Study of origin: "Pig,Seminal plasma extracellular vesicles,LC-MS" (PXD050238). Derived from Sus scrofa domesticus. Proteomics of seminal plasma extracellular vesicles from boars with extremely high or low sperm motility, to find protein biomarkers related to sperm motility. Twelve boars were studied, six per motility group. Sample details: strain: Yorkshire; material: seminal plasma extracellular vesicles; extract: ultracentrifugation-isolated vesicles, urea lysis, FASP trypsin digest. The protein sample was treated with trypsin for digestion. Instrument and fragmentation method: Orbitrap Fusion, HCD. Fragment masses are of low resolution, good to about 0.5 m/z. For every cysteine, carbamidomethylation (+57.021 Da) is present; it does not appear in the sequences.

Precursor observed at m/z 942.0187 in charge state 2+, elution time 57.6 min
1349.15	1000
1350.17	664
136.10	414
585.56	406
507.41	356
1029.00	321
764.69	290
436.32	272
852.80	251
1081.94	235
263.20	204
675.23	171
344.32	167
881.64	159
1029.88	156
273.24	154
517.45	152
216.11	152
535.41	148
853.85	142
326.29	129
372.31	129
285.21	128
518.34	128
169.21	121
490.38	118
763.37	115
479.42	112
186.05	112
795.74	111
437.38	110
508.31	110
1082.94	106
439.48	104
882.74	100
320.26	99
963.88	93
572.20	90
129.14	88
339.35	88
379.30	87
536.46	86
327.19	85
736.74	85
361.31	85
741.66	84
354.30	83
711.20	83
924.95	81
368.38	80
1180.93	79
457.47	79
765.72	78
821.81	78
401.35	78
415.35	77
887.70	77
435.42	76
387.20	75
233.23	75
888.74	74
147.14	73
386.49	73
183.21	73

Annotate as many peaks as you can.
147.14 y1 +K; 585.56 y5; 795.74 y7 +PI; 852.80 y8 +G; 1081.94 y10 +TQ; 1180.93 y11 +V; 1349.15 y13 +PA; 675.23 y13++; 379.30 b3 +YSQ; 436.32 b4 +G; 535.41 b5 +V; 233.23 b2-H2O; 361.31 b3-H2O; 517.45 b5-H2O; 507.41 a5; 437.38 b4 M+1; 853.85 y8 M+1; 1082.94 y10 M+1; 1350.17 y13 M+1

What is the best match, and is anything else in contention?
1. YSQGVPAVTQGPIPEVLK - high, 99%